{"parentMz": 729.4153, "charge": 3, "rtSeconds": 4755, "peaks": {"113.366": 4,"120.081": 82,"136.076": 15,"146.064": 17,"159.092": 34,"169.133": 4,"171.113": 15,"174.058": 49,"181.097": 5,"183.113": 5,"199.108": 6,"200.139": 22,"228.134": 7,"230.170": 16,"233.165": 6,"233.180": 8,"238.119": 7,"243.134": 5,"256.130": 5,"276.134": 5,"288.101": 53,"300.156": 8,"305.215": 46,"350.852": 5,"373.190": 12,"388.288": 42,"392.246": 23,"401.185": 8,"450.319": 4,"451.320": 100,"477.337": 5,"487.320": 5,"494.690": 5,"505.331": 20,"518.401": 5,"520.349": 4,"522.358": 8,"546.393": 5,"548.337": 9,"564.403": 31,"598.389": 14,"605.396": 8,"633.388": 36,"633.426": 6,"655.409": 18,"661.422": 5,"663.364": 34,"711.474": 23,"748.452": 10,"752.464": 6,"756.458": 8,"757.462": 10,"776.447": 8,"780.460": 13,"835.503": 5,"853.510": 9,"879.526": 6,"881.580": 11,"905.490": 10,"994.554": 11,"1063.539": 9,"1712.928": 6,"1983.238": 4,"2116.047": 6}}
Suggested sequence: (ac)-MNIDDK(tmtpro)LEGLFLK(tmtpro)
Reliability: confident, 99%
Mods: acetylation on the N-terminus, a TMTpro tag on K6 and a TMTpro tag on K13
Precursor mass error: -3.3 ppm
Bond coverage: 8 of 12
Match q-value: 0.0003
Protein: Zinc finger protein 148 (ZNF148, Q9UQR1)
Protein positions: 1-13
Species: Homo sapiens
Measured neutral mass: 2185.224 Da
Residues the ladder does not order: D4-K6, L7-E8, G9-L10
Matched peaks: 120.08 -> imm F, 146.06 -> a1, 174.06 -> b1, 288.10 -> b2, 300.16 -> LEG internal, 305.22 -> whole tag, 373.19 -> a3, 401.19 -> b3, 451.32 -> y1, 546.39 -> y2-H2O, 564.40 -> y2, 661.42 -> DK(tmtpro)L internal, 663.36 -> DDK(tmtpro) internal, 711.47 -> y3, 776.45 -> IDDK(tmtpro) internal, 881.58 -> y5, 1063.54 -> b6

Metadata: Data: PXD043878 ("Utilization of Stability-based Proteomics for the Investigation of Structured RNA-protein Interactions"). Sample from Homo sapiens. Sample details: strain: LNCaP; material: nuclear lysate. Proteolysis: trypsin. The peptide ions were fragmented by HCD; the mass spectrometer was Orbitrap Exploris 480.